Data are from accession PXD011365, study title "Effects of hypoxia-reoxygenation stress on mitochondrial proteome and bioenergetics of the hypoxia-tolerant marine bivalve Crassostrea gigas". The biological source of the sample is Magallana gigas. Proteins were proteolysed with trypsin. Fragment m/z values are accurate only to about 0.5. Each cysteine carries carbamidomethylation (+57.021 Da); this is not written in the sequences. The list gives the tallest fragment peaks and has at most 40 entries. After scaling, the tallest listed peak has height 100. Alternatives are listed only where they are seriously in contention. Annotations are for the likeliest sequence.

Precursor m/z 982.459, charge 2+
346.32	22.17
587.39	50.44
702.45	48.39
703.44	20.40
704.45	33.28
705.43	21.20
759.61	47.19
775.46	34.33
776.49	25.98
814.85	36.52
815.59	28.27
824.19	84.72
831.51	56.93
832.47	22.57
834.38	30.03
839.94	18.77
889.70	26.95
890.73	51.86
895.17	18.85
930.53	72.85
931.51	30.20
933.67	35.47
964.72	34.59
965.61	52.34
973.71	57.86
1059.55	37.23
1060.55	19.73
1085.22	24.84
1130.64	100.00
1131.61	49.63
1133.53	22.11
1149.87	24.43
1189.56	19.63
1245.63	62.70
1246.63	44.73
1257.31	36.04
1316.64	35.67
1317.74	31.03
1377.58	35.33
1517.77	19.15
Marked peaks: y10+ 1130.64, y15++ 824.19, y8+ 930.53, y11+ 1245.63, precursor-H2O++ 973.71, y7+ 831.51, y5+ 587.39, y10+ isotope 1131.61, y6+ 702.45, y14++ 759.61, y11+ isotope 1246.63, y9+ 1059.55, y12+ 1316.64, b12+ 1377.58, y12+ isotope 1317.74, y8+ isotope 931.51, b7+ 834.38, y16++ 889.70, y7+ isotope 832.47, y3+ 346.32, b10+ 1133.53, y6+ isotope 703.44, y9+ isotope 1060.55, y14+ 1517.77
Best hit: WMESNADAEVEDLKAQK
Chance of being right: 99%
Matched intensity: 67% | Bond coverage: 12 of 16 | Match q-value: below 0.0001